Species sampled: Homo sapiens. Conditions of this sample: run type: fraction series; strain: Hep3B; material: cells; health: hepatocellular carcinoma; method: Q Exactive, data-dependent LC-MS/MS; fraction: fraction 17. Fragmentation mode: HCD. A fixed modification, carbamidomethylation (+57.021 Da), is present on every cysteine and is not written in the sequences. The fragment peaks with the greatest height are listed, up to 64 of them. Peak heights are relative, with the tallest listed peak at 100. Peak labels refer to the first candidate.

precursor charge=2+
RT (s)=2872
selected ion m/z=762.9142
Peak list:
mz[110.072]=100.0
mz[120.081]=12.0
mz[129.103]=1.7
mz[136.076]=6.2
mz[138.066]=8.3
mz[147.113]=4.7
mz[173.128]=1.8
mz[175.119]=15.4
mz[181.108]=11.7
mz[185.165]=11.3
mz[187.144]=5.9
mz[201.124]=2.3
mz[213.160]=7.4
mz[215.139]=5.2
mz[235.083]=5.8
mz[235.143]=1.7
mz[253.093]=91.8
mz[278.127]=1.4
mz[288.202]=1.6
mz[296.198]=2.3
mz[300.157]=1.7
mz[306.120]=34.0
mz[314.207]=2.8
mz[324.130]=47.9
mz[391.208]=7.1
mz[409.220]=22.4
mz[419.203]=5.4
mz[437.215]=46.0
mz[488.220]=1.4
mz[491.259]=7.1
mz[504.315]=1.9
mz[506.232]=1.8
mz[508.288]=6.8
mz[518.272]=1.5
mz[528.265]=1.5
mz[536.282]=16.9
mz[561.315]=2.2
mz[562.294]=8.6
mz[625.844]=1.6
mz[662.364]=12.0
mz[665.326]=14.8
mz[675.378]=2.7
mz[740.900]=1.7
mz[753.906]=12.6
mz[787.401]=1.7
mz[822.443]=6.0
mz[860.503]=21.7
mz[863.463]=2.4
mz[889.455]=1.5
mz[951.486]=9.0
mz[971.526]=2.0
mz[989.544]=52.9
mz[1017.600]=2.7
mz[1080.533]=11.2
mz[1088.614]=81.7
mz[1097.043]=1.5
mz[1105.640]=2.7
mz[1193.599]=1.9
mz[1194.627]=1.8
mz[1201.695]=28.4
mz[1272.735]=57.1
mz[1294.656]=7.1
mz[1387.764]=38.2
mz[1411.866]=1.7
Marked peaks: [(175.119, "y1 +R"), (288.202, "y2 +L"), (561.315, "y4 +CL"), (662.364, "y5 +T"), (860.503, "y7 +VV"), (989.544, "y8 +E"), (1088.614, "y9 +V"), (1201.695, "y10 +I"), (1272.735, "y11 +A"), (1387.764, "y12 +D"), (253.093, "b2 +HD"), (324.130, "b3 +A"), (437.215, "b4 +I"), (536.282, "b5 +V"), (665.326, "b6 +E"), (863.463, "b8 +VV"), (971.526, "y8-H2O"), (235.083, "b2-H2O"), (306.120, "b3-H2O"), (419.203, "b4-H2O"), (518.272, "b5-H2O"), (409.220, "a4"), (508.288, "a5"), (753.906, "parent-H2O²⁺"), (173.128, "int VT-CO"), (185.165, "int IV-CO"), (201.124, "int VT"), (213.160, "int IV"), (300.157, "int DAI"), (110.072, "imm(H)")]
Peptide call: HDAIVEVVTCLLR [0.99]
PTMs: only the fixed ones; Elemental formula: C66H113N19O20S; Calculated mass: 1523.8130 Da; Error: +0.6 ppm; Intensity explained: 83%; Protein's organism: Homo sapiens; Neutral mass: 1523.814 Da; Order taken from the database: C10-L11